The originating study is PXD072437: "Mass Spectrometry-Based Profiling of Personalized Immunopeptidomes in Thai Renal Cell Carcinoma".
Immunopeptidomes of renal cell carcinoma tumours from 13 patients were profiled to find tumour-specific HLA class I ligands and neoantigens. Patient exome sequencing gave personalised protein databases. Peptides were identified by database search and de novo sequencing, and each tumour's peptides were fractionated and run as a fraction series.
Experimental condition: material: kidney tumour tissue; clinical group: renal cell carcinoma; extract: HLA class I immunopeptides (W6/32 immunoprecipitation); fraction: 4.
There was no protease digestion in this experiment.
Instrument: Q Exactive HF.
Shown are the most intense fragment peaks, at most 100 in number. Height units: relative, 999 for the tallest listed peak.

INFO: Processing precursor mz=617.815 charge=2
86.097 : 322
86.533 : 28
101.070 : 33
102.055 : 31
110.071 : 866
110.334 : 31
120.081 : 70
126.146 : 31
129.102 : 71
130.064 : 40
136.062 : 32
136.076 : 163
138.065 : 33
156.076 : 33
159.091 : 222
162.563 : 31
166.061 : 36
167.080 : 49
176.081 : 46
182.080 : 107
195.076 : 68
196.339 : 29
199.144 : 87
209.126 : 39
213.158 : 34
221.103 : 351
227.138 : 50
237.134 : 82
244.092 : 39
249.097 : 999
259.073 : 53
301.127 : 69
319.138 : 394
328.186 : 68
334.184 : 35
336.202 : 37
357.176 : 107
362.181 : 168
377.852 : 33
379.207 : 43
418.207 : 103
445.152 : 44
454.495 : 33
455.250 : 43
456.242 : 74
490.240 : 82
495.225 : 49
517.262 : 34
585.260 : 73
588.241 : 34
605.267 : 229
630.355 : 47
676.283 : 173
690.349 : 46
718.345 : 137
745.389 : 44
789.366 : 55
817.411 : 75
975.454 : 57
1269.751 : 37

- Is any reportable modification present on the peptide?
  Yes: cyclisation to pyroglutamate on the N-terminus.

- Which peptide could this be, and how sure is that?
  [-17.0265]-QHIQDIVVHY - 0.99

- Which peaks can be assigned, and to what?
  249.097 b2, 110.071 imm(H), 319.138 y2, 221.103 a2, 86.097 imm(L/I), 605.267 b5, 362.181 b3, 136.076 imm(Y), 718.345 b6, 182.080 y1, 357.176 int IQD, 418.207 y3, 199.144 int VV, 490.240 b4, 237.134 int VH, 817.411 b7, 456.242 int QDIV, 301.127 y2-H2O, 328.186 int DIV, 630.355 y5, 745.389 y6, 379.207 int HIQ, 244.092 int QD, 336.202 int VVH, 334.184 a3, 588.241 b5-NH3, 213.158 int IV, 101.070 imm(Q)

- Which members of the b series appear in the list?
  b2, b3, b4, b5, b6 and b7.

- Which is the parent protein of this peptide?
  Dolichyl-diphosphooligosaccharide--protein glycosyltransferase subunit 1 (RPN1, P04843), residues 419 to 428.

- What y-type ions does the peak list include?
  y1, y2, y3, y5 and y6.